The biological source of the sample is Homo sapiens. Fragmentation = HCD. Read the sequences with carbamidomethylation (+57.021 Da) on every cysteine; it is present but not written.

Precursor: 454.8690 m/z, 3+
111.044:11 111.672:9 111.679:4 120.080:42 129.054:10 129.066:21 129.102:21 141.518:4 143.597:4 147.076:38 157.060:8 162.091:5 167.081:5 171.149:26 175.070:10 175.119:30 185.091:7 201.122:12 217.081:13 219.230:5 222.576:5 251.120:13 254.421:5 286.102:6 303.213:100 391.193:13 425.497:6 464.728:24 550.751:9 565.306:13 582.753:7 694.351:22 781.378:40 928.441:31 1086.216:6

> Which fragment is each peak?
imm(F) at 120.080, y2-NH3++ at 143.597, a2+ at 147.076, b2-H2O+ at 157.060, b2+ at 175.070, y1+ at 175.119, int SE at 217.081, b3-H2O+ at 286.102, y2+ at 303.213, y6++ at 391.193, y7++ at 464.728, y4+ at 565.306, y5+ at 694.351, y6+ at 781.378, y7+ at 928.441

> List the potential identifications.
SSEMFSEFDKR
How sure: confident

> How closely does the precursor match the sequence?
The expected m/z is 454.8713, making the error -5.1 ppm.

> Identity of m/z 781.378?
The peak at m/z 781.378 is assigned to y6+, which represents the last 6 residues (SEFDKR), charge 1+.